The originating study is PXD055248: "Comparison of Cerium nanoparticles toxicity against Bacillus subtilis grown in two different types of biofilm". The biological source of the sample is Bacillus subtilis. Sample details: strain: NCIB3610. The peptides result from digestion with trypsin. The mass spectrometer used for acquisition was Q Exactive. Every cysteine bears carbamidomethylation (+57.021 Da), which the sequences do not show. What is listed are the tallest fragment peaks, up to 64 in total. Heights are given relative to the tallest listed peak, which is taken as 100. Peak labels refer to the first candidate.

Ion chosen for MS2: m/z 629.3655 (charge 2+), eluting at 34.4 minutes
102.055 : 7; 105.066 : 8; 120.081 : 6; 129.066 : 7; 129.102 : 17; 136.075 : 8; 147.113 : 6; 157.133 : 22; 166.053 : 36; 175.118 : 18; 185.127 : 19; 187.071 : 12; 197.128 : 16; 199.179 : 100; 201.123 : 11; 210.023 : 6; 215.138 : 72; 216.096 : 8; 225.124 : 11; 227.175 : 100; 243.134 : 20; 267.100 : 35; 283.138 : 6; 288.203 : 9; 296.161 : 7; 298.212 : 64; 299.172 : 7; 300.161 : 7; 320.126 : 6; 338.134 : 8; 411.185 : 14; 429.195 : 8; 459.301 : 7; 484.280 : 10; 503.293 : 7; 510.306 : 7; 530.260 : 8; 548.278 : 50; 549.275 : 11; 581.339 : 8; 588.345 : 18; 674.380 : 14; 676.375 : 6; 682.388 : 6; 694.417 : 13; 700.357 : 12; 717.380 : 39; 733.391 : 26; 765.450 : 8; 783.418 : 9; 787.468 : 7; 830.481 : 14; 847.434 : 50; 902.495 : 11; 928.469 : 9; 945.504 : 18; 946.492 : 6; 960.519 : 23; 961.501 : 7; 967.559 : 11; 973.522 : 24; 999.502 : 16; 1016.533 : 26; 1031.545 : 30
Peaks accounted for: 102.055 (y1-CH4SO+), 157.133 (internal-LA-CO), 166.053 (y1+), 185.127 (internal-LA), 199.179 (a2+), 227.175 (b2+), 267.100 (y2+), 298.212 (b3+), 299.172 (internal-ALN), 320.126 (y3-H2O+), 338.134 (y3+), 484.280 (y5-CH4SO+), 530.260 (y5-H2O+), 548.278 (y5+), 676.375 (y6+), 733.391 (y7+), 847.434 (y8+), 960.519 (y9+), 967.559 (y10-CH4SO+), 1031.545 (y10+)
Possible identities:
1. LLALNGKPIATM(+15.99) (almost certain, 99%)
PTMs: oxidation on M12 | Calculated monoisotopic mass: 1256.7162 Da | Bond coverage: 9 of 11 | Source protein: General stress protein 20U (dps, P80879) | Taxon: Bacillus subtilis | Precursor neutral mass: 1256.716 Da | Order not shown by the fragments: P8-I9